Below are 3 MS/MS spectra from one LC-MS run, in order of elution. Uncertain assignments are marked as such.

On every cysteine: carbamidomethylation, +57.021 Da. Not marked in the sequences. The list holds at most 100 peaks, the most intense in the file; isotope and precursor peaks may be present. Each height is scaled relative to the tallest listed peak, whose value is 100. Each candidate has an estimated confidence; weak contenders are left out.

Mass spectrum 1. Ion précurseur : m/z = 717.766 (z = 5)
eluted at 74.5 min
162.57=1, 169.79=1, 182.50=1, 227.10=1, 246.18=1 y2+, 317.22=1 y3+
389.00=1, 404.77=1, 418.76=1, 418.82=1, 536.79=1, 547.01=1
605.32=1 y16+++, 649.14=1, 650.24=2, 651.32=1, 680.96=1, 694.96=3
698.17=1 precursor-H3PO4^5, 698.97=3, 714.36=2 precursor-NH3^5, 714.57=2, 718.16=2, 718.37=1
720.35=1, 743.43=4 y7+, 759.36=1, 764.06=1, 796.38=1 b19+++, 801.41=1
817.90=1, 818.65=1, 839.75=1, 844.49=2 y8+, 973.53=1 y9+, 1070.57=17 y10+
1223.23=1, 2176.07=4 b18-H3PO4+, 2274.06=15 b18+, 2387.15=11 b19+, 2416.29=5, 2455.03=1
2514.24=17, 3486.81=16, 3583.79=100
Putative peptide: DRLPSFRPERPRS(+79.97)PNQMEIKPETPTLDAVK, 45% / DRLPS(+79.97)FRPERPRSPNQMEIKPETPTLDAVK, 15%
The peaks do not settle the modification site.

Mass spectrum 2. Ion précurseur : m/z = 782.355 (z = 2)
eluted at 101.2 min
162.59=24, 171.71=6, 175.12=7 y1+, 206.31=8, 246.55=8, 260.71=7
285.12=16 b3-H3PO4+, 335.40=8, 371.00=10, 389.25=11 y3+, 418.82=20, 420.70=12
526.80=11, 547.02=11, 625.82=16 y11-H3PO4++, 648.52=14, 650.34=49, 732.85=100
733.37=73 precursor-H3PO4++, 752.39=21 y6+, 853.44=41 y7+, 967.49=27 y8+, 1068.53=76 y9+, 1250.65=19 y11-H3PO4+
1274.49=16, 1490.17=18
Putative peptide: SQS(+79.97)LTNTFSETLR, 95% / S(+79.97)QSLTNTFSETLR, 5%
The peaks do not settle the modification site.

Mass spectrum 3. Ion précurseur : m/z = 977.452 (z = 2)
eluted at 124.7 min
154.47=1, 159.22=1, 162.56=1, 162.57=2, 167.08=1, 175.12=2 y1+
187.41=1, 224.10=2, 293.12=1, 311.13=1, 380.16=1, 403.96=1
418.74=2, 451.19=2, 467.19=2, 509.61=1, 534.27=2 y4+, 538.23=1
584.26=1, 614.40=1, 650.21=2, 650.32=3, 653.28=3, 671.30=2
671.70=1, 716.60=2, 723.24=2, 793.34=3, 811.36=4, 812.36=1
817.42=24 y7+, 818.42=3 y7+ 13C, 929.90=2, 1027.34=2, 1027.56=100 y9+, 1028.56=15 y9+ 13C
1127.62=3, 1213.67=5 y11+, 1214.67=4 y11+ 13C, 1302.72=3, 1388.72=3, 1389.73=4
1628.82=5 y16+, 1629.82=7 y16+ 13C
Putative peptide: ASS(+79.97)PGSSSSVPLPSVMLDR, 65% / AS(+79.97)SPGSSSSVPLPSVMLDR, 20%
The peaks do not settle the modification site.

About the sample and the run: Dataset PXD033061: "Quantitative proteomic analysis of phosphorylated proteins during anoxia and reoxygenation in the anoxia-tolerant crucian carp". This sample is of Carassius carassius origin. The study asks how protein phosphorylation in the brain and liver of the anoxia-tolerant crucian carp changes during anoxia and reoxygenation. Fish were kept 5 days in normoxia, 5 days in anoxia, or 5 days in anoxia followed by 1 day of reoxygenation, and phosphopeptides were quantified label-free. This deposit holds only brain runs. Conditions of this sample: material: brain; extract: phosphopeptides (TiO2 enrichment). Digestion enzyme: trypsin. Mass spectrometer used: Q Exactive.